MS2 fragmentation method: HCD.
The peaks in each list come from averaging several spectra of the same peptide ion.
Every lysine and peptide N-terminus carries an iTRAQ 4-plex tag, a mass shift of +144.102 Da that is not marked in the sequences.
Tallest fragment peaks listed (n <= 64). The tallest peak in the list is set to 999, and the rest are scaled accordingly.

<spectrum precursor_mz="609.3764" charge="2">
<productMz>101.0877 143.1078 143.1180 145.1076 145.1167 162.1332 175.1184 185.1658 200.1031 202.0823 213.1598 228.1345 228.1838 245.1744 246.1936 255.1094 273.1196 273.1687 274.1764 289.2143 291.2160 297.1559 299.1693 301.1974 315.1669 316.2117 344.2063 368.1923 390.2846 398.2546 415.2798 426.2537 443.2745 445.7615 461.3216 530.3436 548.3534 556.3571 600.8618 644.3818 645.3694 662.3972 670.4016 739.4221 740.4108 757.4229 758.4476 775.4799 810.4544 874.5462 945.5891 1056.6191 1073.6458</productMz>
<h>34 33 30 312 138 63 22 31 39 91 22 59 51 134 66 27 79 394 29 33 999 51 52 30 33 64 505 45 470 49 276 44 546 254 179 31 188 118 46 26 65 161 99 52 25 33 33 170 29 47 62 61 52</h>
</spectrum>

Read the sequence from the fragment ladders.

Precursor record: m/z 609.3764 | charge 2+ | neutral mass 1216.738 Da.

With water plus a proton (19.018) as the starting point, the y ladder from the C-terminus reads:
y1 291.2160: +272.1982 = K(+144.10)
y2 390.2846: +99.0686 = V
y3 461.3216: +71.0370 = A
y4 548.3534: +87.0318 = S
y5 662.3972: +114.0438 = N
y6 775.4799: +113.0827 = L/I
y7 874.5462: +99.0663 = V
y8 945.5891: +71.0429 = A
Intact peptide (MH+) less the final y ion: 272.16 = Q with the terminal +144.10

b ladder (N-terminus first), start = proton (1.007):
b1 273.1687: +272.1614 = Q with the terminal +144.10
b2 344.2063: +71.0376 = A
b3 443.2745: +99.0682 = V
b4 556.3571: +113.0826 = L/I
b5 670.4016: +114.0445 = N

The matched peptide is QAVLNSAVK, calculated mass 1216.738 Da. The masses do not tell L from I, so that choice is not read from the ladders.

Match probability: 99%
Peaks accounted for: 291.2160 y1, 443.2745 b3, 344.2063 b2, 390.2846 y2, 273.1687 b1, 145.1076 whole tag, 415.2798 a3, 548.3534 y4, 461.3216 y3, 775.4799 y6, 662.3972 y5, 245.1744 a1, 556.3571 b4, 670.4016 b5, 202.0823 internal NS, 273.1196 internal NSA, 645.3694 y5-NH3, 316.2117 a2, 945.5891 y8, 228.1345 internal LN, 739.4221 b6-H2O, 297.1559 internal LNS-H2O, 874.5462 y7, 600.8618 parent-NH3^2, 315.1669 internal LNS, 758.4476 y6-NH3, 530.3436 y4-H2O, 185.1658 internal VL-CO, 274.1764 b1 isotope, 810.4544 b7-H2O, 255.1094 internal NSA-H2O, 644.3818 y5-H2O, 740.4108 b6-NH3, 213.1598 internal VL